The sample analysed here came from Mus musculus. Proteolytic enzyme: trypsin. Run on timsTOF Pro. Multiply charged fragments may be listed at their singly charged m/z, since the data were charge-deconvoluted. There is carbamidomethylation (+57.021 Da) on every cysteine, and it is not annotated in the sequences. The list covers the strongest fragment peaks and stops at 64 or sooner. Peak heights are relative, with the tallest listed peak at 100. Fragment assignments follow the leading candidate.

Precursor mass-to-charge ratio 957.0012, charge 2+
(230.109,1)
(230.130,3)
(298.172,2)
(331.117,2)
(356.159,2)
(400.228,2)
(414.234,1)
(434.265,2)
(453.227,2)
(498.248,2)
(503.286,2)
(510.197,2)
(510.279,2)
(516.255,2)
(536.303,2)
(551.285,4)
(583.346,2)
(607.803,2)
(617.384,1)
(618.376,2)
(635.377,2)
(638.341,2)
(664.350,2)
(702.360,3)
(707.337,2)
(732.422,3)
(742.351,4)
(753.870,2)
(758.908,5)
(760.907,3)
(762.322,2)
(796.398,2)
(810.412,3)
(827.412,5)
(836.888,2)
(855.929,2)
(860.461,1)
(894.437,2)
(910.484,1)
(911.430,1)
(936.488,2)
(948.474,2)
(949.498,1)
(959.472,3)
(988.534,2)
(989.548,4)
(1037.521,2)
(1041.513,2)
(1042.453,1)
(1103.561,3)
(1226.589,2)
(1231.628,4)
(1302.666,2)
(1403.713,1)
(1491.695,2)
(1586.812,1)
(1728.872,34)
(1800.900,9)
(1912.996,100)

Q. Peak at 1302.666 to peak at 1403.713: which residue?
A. With a residue mass of 101.048, threonine (T) matches the gap of 101.047.

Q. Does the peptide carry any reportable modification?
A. Modifications to report: none.

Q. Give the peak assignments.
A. p 1913.00, y16 1728.87, y14++ 758.91, y11 1231.63, y10 1103.56, y13++ 702.36, y12 1302.67, y5 503.29, y16-H2O++ 855.93, p-NH3++ 948.47, y11-NH3++ 607.80, y9 988.53, y13 1403.71, y8 860.46, int LTAQ 414.23

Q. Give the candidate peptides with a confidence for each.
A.
  IAPDLTAQDKEDIASVAR (prob. 0.99)

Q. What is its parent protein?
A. Dihydroorotate dehydrogenase (quinone), mitochondrial (Dhodh, O35435), residues 255 to 272.

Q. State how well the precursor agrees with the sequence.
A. theoretical_mz=957.0024; error=-1.2 ppm.

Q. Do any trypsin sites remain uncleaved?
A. After K10; 1 in total.